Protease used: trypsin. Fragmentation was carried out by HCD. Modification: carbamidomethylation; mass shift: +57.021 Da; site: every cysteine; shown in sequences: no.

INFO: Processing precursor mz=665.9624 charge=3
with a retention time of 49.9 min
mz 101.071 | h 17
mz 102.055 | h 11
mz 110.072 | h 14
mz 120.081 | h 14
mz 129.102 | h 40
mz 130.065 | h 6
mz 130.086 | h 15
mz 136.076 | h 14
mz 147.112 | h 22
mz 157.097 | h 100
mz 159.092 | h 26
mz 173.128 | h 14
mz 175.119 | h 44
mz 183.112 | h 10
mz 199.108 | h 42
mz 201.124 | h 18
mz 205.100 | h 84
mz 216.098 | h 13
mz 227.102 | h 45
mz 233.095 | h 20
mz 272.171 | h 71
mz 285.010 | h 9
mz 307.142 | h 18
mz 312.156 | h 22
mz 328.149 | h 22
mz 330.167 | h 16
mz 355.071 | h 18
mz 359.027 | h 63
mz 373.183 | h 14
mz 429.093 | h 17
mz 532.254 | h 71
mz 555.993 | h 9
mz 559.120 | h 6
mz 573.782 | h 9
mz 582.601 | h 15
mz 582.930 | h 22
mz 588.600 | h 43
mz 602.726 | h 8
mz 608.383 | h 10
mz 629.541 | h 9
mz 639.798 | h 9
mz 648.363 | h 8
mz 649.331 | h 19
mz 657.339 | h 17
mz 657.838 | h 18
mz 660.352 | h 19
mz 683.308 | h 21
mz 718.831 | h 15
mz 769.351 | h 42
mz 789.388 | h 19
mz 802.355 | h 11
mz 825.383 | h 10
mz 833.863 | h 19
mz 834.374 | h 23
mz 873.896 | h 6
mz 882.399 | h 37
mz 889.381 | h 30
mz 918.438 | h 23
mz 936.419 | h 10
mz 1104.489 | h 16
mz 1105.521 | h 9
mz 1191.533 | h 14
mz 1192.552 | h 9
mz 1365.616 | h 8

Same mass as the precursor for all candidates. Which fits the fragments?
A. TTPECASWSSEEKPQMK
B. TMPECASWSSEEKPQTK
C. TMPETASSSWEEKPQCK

Final answer: C, TMPETASSSWEEKPQCK. Matched ions (b and y): 2 for A, 5 for B and 15 for C.

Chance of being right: 0.99
Peak identities: 101.07 = imm(Q), 102.06 = imm(E), 129.10 = y1-18, 130.09 = y1-17, 147.11 = y1, 159.09 = imm(W), 205.10 = a2, 233.10 = b2, 307.14 = y2, 328.15 = internal PET, 532.25 = y4, 588.60 = y15^3, 639.80 = y10^2, 660.35 = y5, 683.31 = y11^2, 718.83 = y12^2, 769.35 = y13^2, 789.39 = y6, 833.86 = y14^2, 873.90 = y15-17^2, 882.40 = y15^2, 918.44 = y7, 1191.53 = y9, 1365.62 = y11